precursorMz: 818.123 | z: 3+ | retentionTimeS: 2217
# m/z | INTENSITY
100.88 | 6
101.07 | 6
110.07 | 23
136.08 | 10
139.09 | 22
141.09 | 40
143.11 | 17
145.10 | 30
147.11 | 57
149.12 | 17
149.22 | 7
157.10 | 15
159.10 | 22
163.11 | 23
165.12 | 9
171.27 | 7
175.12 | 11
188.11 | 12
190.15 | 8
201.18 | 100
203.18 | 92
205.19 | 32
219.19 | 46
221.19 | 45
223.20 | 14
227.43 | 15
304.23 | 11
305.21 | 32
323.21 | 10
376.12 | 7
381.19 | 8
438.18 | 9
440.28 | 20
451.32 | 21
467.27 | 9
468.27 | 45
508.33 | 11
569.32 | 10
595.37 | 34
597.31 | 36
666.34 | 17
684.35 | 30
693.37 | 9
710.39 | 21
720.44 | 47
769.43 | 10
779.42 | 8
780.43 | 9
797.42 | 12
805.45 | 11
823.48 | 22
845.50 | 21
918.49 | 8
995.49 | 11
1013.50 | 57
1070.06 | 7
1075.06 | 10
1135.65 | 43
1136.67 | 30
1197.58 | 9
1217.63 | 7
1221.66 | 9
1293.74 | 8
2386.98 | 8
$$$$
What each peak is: {"y1 +K[iTRAQ8plex]": 451.32, "y2 +G": 508.33, "y3 +S": 595.37, "y4 +D": 710.39, "y5 +L": 823.48, "y8²⁺ +PSK[iTRAQ8plex]": 720.44, "b1 +[iTRAQ8plex]-Y": 468.27, "b2 +E": 597.31, "b3 +S": 684.35, "b6 +LTD": 1013.50, "b8 +PS": 1197.58, "y4-NH3": 693.37, "y9-NH3²⁺": 769.43, "b3-H2O": 666.34, "b4-H2O": 779.42, "b6-H2O": 995.49, "a1": 440.28, "a2": 569.32, "int(PSK[iTRAQ8plex]LD)": 845.50, "immonium Y": 136.08}
Proposed sequence: [iTRAQ8plex]-YESLTDPSK[iTRAQ8plex]LDSGK[iTRAQ8plex]
Confidence: almost certain
Theoretical neutral mass: 2451.3625 Da; Intensity explained: 33%

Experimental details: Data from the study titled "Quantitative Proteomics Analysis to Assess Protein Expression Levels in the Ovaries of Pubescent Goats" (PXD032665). The sample was prepared from Capra hircus. The sample: strain: Anhui white goat; material: ovary; itraq mix: prepubertal and pubertal ovaries. The digesting enzyme was trypsin. MS used: Q Exactive HF.